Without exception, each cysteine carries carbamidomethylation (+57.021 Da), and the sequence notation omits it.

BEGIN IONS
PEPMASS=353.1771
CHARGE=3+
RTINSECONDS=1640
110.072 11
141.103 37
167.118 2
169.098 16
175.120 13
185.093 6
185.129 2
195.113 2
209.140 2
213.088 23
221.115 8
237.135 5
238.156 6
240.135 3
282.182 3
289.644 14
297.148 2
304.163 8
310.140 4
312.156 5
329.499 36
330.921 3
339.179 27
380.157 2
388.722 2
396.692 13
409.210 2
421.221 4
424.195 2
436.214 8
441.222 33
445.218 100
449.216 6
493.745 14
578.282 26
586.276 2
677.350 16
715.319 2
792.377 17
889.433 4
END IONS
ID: APPDVHHER, almost certain, 99%
Chemical formula: C45H68N16O14; Share of listed intensity explained: 96%; Cleavages seen: 8 of 8; From protein: Zinc transporter 7 (SLC30A7, Q8NEW0); Position in protein: 132-140; Organism: Homo sapiens; Neutral mass: 1056.509 Da; Residues whose order the peaks leave open: none
Interpreted peaks: 175.120 = y(1)+ | 304.163 = y(2)+ | 441.222 = y(3)+ | 221.115 = y(3)++ | 578.282 = y(4)+ | 289.644 = y(4)++ | 677.350 = y(5)+ | 339.179 = y(5)++ | 792.377 = y(6)+ | 396.692 = y(6)++ | 889.433 = y(7)+ | 445.218 = y(7)++ | 297.148 = y(7)+++ | 493.745 = y(8)++ | 329.499 = y(8)+++ | 169.098 = b(2)+ | 424.195 = y(3)-NH3+ | 436.214 = y(7)-H2O++ | 141.103 = a(2)+ | 238.156 = a(3)+ | 167.118 = internal-PP-CO | 185.093 = internal-PD-CO | 195.113 = internal-PP | 209.140 = internal-VH-CO | 213.088 = internal-PD | 237.135 = internal-VH | 310.140 = internal-PPD | 312.156 = internal-PDV | 409.210 = internal-PPDV | 449.216 = internal-PDVH | 586.276 = internal-PDVHH | 715.319 = internal-PDVHHE | 110.072 = immonium H

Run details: Species: Homo sapiens. The data were collected using HCD fragmentation.